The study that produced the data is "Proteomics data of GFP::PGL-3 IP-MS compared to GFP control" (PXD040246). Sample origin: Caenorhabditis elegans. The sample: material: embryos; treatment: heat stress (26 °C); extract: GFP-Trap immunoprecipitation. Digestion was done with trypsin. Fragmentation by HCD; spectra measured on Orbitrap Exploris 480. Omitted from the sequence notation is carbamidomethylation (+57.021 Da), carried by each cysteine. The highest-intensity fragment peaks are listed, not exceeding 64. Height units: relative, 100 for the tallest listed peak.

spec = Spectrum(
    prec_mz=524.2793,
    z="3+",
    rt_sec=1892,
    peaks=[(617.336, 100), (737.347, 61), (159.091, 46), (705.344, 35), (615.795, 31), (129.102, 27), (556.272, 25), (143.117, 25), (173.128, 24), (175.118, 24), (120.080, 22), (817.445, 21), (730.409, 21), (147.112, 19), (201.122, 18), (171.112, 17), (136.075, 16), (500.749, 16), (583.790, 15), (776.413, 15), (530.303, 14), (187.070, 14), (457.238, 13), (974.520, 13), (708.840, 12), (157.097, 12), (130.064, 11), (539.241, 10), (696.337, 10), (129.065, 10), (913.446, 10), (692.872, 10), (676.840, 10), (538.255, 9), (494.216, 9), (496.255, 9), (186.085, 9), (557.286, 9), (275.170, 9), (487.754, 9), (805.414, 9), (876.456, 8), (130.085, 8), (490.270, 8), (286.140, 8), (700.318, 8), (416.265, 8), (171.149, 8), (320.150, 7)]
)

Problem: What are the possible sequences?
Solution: LGEQGAPTSISNQLR
Posterior probability: 0.99
Next best: n/a

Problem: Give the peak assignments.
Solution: {"y(5)": 617.336, "b(8)-NH3": 737.347, "b(6)": 556.272, "a(2)": 143.117, "y(1)": 175.118, "y(7)": 817.445, "b(2)": 171.112, "y(4)": 530.303, "b(6)-NH3": 539.241, "b(6)-H2O": 538.255, "internal PTS": 286.140, "y(3)": 416.265}

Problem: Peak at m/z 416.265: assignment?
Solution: At m/z 416.265 the ion is y(3), which denotes the last 3 residues (QLR), charge 1+.

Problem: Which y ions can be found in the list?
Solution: y1, y3, y4, y5 and y7.

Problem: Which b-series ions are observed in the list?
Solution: b2 and b6.

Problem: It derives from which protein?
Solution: Eukaryotic translation initiation factor 6 (eif-6, O62106), residues 224 to 238.